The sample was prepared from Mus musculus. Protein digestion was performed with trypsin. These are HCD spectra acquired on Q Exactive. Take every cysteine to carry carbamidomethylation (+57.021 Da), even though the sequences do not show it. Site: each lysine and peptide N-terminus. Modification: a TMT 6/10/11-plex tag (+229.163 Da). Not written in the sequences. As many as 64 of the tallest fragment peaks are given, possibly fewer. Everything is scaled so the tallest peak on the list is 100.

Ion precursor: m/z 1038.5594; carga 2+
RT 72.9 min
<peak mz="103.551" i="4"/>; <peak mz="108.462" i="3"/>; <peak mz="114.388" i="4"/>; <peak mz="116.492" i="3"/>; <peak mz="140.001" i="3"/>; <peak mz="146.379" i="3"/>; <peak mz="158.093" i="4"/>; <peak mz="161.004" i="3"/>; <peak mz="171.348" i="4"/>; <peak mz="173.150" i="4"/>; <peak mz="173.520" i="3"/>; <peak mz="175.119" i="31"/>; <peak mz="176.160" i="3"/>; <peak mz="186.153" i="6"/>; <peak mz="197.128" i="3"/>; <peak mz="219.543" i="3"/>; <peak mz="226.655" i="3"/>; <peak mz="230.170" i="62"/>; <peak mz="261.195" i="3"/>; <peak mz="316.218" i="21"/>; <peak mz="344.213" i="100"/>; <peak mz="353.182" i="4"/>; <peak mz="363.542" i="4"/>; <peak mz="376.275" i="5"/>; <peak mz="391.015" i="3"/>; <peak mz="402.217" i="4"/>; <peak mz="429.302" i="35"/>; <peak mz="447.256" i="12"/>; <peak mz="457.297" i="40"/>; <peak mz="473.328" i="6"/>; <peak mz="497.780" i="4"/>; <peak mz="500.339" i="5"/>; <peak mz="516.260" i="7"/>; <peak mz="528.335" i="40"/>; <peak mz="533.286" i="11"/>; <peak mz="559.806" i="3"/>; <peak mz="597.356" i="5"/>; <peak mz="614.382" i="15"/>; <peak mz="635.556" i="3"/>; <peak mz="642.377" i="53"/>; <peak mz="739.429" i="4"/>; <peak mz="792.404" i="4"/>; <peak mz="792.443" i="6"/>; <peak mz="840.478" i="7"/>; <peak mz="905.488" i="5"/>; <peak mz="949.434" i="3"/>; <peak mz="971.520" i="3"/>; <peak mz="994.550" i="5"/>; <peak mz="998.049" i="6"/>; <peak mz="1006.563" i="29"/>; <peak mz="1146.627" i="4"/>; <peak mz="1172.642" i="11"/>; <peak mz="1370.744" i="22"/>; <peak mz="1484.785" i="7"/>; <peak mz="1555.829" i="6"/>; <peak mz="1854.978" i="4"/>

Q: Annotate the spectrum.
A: 175.119 is y1 +R, 533.286 is y4 +NML, 792.404 is y7 +SAT, 905.488 is y8 +L, 344.213 is b1 +N, 457.297 is b2 +I, 528.335 is b3 +A, 642.377 is b4 +N, 739.429 is b5 +P, 840.478 is b6 +T, 158.093 is y1-NH3, 402.217 is y3-NH3, 516.260 is y4-NH3, 1172.642 is y11-CH4SO, 1370.744 is y13-CH4SO, 1484.785 is y14-CH4SO, 1555.829 is y15-CH4SO, 994.550 is b8-CH4SO, 316.218 is a1, 429.302 is a2, 500.339 is a3, 614.382 is a4, 1006.563 is p-CH4SO^2+, 230.170 is intact tag

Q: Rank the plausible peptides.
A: NIANPTAM[Oxidation]LLSATNMLR (secure, 99%)

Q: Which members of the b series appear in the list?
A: b1, b2, b3, b4, b5 and b6.

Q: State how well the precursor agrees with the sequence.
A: The error is -1.3 ppm, given a calculated m/z of 1038.5608.

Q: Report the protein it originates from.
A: Isocitrate dehydrogenase [NAD] subunit, mitochondrial (Idh3b, Q91VA7), residues 317 to 333.